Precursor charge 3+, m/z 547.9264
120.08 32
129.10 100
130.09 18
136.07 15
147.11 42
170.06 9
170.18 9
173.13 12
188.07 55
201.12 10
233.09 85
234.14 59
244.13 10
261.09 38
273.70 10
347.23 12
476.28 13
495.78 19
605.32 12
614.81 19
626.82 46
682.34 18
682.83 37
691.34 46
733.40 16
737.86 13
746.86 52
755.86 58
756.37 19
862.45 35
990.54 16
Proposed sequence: MEEFDKEKEELSK
Probability correct: 99%
Modified residues: none; Calculated monoisotopic mass: 1640.7604 Da; Matched intensity: 84%; Backbone bonds with an ion: 11 of 12; Protein match: Hsp90 co-chaperone Cdc37 (cdc37.S, Q8AVN8); Taxon: Xenopus laevis
Explained peaks:
120.08 32 imm. F
129.10 100 y1-H2O
130.09 18 y1-NH3
136.07 15 unknown
147.11 42 y1
170.06 9 unknown
170.18 9 unknown
173.13 12 int LS-CO
188.07 55 unknown
201.12 10 int LS
233.09 85 a2
234.14 59 y2
244.13 10 int DK
261.09 38 b2
273.70 10 unknown
347.23 12 y3
476.28 13 y4
495.78 19 y8(2+)
605.32 12 y5
614.81 19 unknown
626.82 46 y10(2+)
682.34 18 y11-H2O(2+)
682.83 37 y11-NH3(2+)
691.34 46 y11(2+)
733.40 16 y6
737.86 13 unknown
746.86 52 y12-H2O(2+)
755.86 58 y12(2+)
756.37 19 unknown
862.45 35 y7
990.54 16 y8

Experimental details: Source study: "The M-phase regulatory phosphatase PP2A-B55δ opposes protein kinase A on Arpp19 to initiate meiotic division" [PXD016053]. The specimen is from Xenopus laevis. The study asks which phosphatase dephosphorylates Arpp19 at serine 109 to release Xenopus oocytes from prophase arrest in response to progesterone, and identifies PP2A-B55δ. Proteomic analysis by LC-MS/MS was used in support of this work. Peptides were generated by digestion with trypsin. Tandem mass spectra were obtained on Q Exactive Plus.